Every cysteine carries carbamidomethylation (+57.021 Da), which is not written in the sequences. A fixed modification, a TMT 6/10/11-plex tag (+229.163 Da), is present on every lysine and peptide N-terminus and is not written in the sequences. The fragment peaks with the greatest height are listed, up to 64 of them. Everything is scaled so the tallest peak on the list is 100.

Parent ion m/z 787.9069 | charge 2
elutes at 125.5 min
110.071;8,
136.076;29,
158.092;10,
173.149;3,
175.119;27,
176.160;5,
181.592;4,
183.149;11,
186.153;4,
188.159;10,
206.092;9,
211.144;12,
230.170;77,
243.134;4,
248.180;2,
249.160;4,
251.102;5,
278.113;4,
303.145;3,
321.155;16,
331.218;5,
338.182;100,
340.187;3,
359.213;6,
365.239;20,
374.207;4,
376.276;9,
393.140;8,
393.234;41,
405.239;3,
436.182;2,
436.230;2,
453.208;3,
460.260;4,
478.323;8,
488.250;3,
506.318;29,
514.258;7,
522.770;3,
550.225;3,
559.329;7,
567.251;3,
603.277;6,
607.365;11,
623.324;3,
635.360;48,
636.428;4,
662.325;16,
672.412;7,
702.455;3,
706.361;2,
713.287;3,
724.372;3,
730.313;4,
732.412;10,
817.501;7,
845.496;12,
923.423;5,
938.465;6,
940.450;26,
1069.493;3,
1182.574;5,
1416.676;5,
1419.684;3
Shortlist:
1. YLEPLYNDYR 99%
Modified residues: only the fixed ones | Mass error: +0.8 ppm | Explained intensity: 78% | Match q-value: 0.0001 | Observed mass: 1573.799 Da
Interpreted peaks:
immonium Y	136.076
y1-NH3	158.092
y1	175.119
internal PL-CO	183.149
internal PL	211.144
cleaved tag	230.170
internal LE	243.134
internal YN	278.113
y2-NH3	321.155
y2	338.182
internal LEP	340.187
a1	365.239
internal PLY	374.207
internal YND	393.140
b1	393.234
y3-NH3	436.182
y3	453.208
a2	478.323
internal PLYN	488.250
b2	506.318
y4-NH3	550.225
y4	567.251
internal PLYND	603.277
a3	607.365
b3	635.360
y5-NH3	713.287
y5	730.313
b4	732.412
a5	817.501
b5	845.496
y7-NH3	923.423
y7	940.450
y8	1069.493
y9	1182.574

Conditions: Organism of origin: Sus scrofa domesticus. Lung proteins extracted by boiling in SDS/NP-40 lysis buffer, BCA and in-gel quantitation, TMT 11-plex labelling, peptide fractionation, Orbitrap LC-MS with MS2, SPS-MS3 or RTS-MS3 acquisition. Sample details: material: lung tissue; tmt mix: control and hydrogen sulfide inhalation lung samples; fraction: fraction 4. Digestion was done with trypsin. Acquisition: HCD on Orbitrap Fusion Lumos.